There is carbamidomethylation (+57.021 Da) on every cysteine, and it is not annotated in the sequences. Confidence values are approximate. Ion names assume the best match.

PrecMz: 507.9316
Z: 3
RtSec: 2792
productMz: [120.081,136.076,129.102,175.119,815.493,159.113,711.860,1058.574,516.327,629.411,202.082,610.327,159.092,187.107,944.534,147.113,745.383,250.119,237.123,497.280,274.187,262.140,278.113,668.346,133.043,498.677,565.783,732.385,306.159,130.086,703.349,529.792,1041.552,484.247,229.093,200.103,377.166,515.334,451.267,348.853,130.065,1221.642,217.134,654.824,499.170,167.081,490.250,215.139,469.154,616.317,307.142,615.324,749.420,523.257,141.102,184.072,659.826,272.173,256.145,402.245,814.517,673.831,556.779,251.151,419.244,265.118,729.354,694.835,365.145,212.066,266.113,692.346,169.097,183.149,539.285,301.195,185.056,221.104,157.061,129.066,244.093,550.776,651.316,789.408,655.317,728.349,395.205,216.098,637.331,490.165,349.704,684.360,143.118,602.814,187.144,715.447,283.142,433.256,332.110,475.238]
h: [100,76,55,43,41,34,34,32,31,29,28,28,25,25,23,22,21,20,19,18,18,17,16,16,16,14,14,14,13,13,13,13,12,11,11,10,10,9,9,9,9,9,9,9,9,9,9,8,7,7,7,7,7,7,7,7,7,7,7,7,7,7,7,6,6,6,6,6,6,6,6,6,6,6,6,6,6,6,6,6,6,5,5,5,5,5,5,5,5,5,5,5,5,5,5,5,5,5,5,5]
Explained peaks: 175.119: y1, 274.187: y2, 516.327: y4, 629.411: y5, 815.493: y6, 944.534: y7, 1058.574: y8, 529.792: y8²⁺, 1221.642: y9, 668.346: y10²⁺, 711.860: y11²⁺, 187.107: b2, 1041.552: y8-NH3, 602.814: y9-NH3²⁺, 659.826: y10-NH3²⁺, 703.349: y11-NH3²⁺, 169.097: b2-H2O, 283.142: b3-H2O, 159.113: a2, 365.145: SNY internal, 136.076: imm. Y, 159.092: imm. W
Suggested sequence: VSNYNEWINKVR, near certain
Molecular formula: C68H104N20O20
Calculated mass: 1520.7736 Da
Error: -0.4 ppm
Source protein: Vitamin K-dependent protein C (proca, A0A8P4KGN8)
Protein positions: 416-427
Neutral mass: 1520.773 Da

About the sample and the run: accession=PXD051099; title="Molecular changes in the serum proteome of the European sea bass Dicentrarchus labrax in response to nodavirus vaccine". The biological material was derived from Dicentrarchus labrax. Digestion enzyme: trypsin. The peptides were measured on Orbitrap Exploris 480.